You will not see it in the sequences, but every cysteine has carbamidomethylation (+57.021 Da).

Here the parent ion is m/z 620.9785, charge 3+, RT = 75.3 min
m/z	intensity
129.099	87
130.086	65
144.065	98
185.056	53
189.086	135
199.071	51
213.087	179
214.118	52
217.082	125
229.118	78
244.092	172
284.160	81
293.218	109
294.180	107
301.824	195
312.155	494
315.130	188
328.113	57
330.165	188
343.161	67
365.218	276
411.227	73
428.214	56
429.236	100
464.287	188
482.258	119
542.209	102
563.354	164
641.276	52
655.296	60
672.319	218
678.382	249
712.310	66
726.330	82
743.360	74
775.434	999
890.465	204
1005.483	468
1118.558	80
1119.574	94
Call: DTIVNEAIDDPDVVAFK
Reliability: confident
Modifications: none
Molecular formula: C82H129N19O30
Precursor error: -0.9 ppm
Intensity explained: 85%
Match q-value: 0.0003
Source protein: Glutamine synthetase (SMACR_07837, A0A8S8ZSJ5)
Organism: Sordaria macrospora
Neutral mass: 1859.914 Da
Residues whose order the peaks leave open: D1-T2, N5-E6, F16-K17
Peak annotations:
129.099	87	?
130.086	65	y1-NH3
144.065	98	?
185.056	53	?
189.086	135	a2
199.071	51	b2-H2O
213.087	179	DP internal
214.118	52	VN internal
217.082	125	b2
229.118	78	ID internal
244.092	172	NE internal
284.160	81	?
293.218	109	?
294.180	107	y2
301.824	195	?
312.155	494	b3-H2O
315.130	188	NEA internal
328.113	57	DDP internal
330.165	188	b3
343.161	67	VNE internal
365.218	276	y3
411.227	73	b4-H2O
428.214	56	NEAI internal
429.236	100	b4
464.287	188	y4
482.258	119	PDVVA internal
542.209	102	?
563.354	164	y5
641.276	52	?
655.296	60	b6-NH3
672.319	218	b6
678.382	249	y6
712.310	66	?
726.330	82	b7-NH3
743.360	74	b7
775.434	999	y7
890.465	204	y8
1005.483	468	y9
1118.558	80	y10
1119.574	94	?

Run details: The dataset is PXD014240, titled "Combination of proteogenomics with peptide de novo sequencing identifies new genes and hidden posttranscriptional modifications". The analysed material came from Sordaria macrospora. The sample: strain: R19027 (wild type); genotype: wild type; genome: PRJNA391581; material: mycelium; time: 7 days; medium: BMM liquid medium; method: trypsin digestion, pH 8. The peptides result from digestion with trypsin.